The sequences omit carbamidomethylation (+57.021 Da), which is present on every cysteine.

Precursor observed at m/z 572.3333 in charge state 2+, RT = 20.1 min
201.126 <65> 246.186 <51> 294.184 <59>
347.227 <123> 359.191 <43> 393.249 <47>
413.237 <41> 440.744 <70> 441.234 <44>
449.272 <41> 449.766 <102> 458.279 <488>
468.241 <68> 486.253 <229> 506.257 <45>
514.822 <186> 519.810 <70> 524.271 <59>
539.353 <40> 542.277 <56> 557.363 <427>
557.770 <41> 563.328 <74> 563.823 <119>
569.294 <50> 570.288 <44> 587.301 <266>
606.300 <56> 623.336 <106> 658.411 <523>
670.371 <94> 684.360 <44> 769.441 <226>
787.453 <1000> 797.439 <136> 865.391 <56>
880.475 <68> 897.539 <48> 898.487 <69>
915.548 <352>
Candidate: DLKETPITVK
How sure: 0.75
Also possible: DLKETPLTVK (0.25)
The I/L forms fit the peaks equally well.
Peak labels (first sequence):
787.45  y7
658.41  y6
458.28  y8++
557.36  y5
915.55  y8
587.30  b5
486.25  b4
769.44  y7-H2O
514.82  y9++
797.44  b7
347.23  y3
563.82  p-NH3++
449.77  y8-NH3++
563.33  p-H2O++
440.74  b8-H2O++
898.49  b8
880.48  b8-H2O
468.24  b4-H2O
201.13  a2
569.29  b5-H2O
897.54  y8-H2O
441.23  b8-NH3++
684.36  b6
359.19  int KET
413.24  int TPIT
449.27  y8-H2O++
539.35  y5-H2O

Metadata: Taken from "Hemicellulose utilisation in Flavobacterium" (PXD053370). The biological material was derived from Flavobacterium sp. F52. For digestion, trypsin was used. Instrument: Orbitrap Fusion.